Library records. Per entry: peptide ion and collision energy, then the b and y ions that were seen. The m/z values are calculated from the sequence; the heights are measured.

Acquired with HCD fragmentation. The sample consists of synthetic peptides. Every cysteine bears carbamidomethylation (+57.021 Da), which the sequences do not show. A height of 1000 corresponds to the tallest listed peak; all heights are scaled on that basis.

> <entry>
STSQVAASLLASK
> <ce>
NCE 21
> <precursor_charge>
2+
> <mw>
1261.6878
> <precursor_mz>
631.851
MZ, I(rel), Ion
147.113, 31, y1
189.087, 220, b2
234.145, 122, y2
276.119, 20, b3
305.182, 182, y3
380.732, 2, y8 2+
404.178, 227, b4
418.266, 95, y4
430.266, 4, y9 2+
494.295, 80, y10 2+
503.246, 381, b5
531.350, 66, y5
537.811, 365, y11 2+
574.283, 108, b6
588.335, 28, y12 2+
618.382, 239, y6
645.320, 68, b7
689.419, 355, y7
732.352, 24, b8
760.456, 1000, y8
845.436, 19, b9
859.525, 385, y9
958.520, 37, b10
987.583, 72, y10
1029.557, 27, b11
1074.615, 145, y11
1116.589, 9, b12

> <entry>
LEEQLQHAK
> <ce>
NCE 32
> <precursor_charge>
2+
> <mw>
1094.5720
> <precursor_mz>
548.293
MZ, I(rel), Ion
147.113, 103, y1
218.150, 176, y2
243.134, 734, b2
298.679, 6, y5 2+
355.209, 367, y3
362.709, 24, y6 2+
372.177, 96, b3
427.230, 176, y7 2+
439.722, 11, b7 2+
483.267, 286, y4
491.751, 218, y8 2+
500.235, 82, b4
596.352, 366, y5
613.319, 41, b5
724.410, 270, y6
741.378, 22, b6
853.453, 1000, y7
878.437, 43, b7
949.474, 44, b8
982.495, 330, y8

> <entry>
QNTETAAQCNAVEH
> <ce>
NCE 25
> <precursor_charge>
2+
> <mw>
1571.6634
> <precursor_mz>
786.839
MZ, I(rel), Ion
156.077, 367, y1
243.109, 418, b2
285.119, 323, y2
344.156, 174, b3
384.188, 224, y3
429.182, 31, y7 2+
455.225, 81, y4
464.701, 32, y8 2+
473.199, 187, b4
500.219, 22, y9 2+
550.743, 84, y10 2+
569.268, 210, y5
574.247, 123, b5
615.264, 31, y11 2+
645.284, 89, b6
665.788, 67, y12 2+
716.321, 94, b7
722.810, 33, y13 2+
729.298, 595, y6
844.380, 72, b8
857.357, 511, y7
928.394, 1000, y8
999.431, 666, y9
1004.410, 9, b9
1100.479, 646, y10
1118.453, 12, b10
1189.490, 28, b11
1229.521, 220, y11
1288.559, 20, b12
1330.569, 322, y12
1417.601, 33, b13
1444.612, 24, y13

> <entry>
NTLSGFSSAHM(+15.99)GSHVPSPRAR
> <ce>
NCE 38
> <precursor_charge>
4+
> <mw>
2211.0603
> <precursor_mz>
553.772
MZ, I(rel), Ion
175.119, 170, y1
216.098, 592, b2
246.156, 26, y2
329.182, 128, b3
342.201, 631, y6 2+
391.735, 92, y7 2+
449.895, 197, y12 3+
460.265, 34, y8 2+
473.574, 101, y13 3+
499.310, 33, y4
502.585, 106, y14 3+
503.781, 26, y9 2+
531.595, 182, y15 3+
532.291, 468, y10 2+
580.618, 95, y16 3+
599.625, 109, y17 3+
605.809, 242, y11 2+
628.636, 266, y18 3+
674.339, 202, y12 2+
683.395, 1000, y6
709.857, 158, y13 2+
753.373, 180, y14 2+
782.463, 37, y7
796.889, 212, y15 2+
870.423, 26, y16 2+
898.934, 70, y17 2+
942.450, 104, y18 2+